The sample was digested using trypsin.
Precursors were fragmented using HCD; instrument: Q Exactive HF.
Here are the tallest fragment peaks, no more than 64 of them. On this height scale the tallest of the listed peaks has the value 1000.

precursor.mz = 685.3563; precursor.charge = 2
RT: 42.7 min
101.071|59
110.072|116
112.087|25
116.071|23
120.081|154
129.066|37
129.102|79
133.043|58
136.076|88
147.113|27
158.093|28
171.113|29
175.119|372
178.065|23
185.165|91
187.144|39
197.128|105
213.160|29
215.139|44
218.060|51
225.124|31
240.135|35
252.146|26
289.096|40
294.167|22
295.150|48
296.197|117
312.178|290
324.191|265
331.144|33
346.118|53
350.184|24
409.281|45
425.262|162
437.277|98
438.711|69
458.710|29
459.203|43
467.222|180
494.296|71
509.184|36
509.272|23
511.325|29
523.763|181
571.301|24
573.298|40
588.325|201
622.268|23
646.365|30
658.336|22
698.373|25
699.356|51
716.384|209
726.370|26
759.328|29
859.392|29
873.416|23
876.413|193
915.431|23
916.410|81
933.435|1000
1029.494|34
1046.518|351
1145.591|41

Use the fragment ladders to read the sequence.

Precursor m/z 685.3563, charge 2+, neutral mass 1368.698 Da.

The y ions, taken from the C-terminus, build up from water plus a proton (19.018):
y1 175.119: +156.101 = R
y2 312.178: +137.059 = H
y3 425.262: +113.084 = L/I
y4 588.325: +163.063 = Y
y5 716.384: +128.059 = Q
y6 876.413: +160.029 = C(+57.02)
y7 933.435: +57.022 = G
y8 1046.518: +113.083 = L/I
y9 1145.591: +99.073 = V
MH+ - last y ion: 224.11 = a gap (residues unknown)

b series | from N-terminus | start H+ (1.007):
b ion 225.124: +224.117 = a gap (residues unknown)
b ion 324.191: +99.067 = V
b ion 437.277: +113.086 = L/I
b ion 494.296: +57.019 = G

Result: {224.117}VLGC[Carbamidomethyl]QYLHR, incomplete where a mass is shown. L stands for leucine or isoleucine, which have the same mass.

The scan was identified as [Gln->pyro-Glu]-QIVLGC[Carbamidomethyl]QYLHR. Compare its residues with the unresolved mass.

- [Gln->pyro-Glu]-QI: calculated 224.116, observed 224.117
Its calculated mass is 1368.697 Da, and the precursor gives 1368.698.

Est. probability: 99%
Fragment annotation: Imm-Q (101.071), Imm-H (110.072), Imm-R-NH3 (112.087), Imm-C(cam) (133.043), Imm-Y (136.076), y(1)-NH3 (158.093), int(LG) (171.113), y(1) (175.119), int(IV-CO) (185.165), a(2) (197.128), int(IV) (213.160), int(GC[Carbamidomethyl]) (218.060), b(2) (225.124), int(C[Carbamidomethyl]Q) (289.096), y(2)-H2O (294.167), y(2)-NH3 (295.150), a(3) (296.197), y(2) (312.178), b(3) (324.191), int(LGC[Carbamidomethyl]) (331.144), int(GC[Carbamidomethyl]Q) (346.118), y(5)-NH3 2+ (350.184), a(4) (409.281), y(3) (425.262), b(4) (437.277), y(6) 2+ (438.711), y(7)-NH3 2+ (458.710), int(LGC[Carbamidomethyl]Q) (459.203), y(7) 2+ (467.222), b(5) (494.296), int(GC[Carbamidomethyl]QY) (509.184), y(8) 2+ (523.763), y(4)-NH3 (571.301), y(9) 2+ (573.298), y(4) (588.325), y(5)-NH3 (699.356), y(5) (716.384), y(6)-NH3 (859.392), y(6) (876.413), y(7)-NH3 (916.410), y(7) (933.435), y(8)-NH3 (1029.494), y(8) (1046.518), y(9) (1145.591)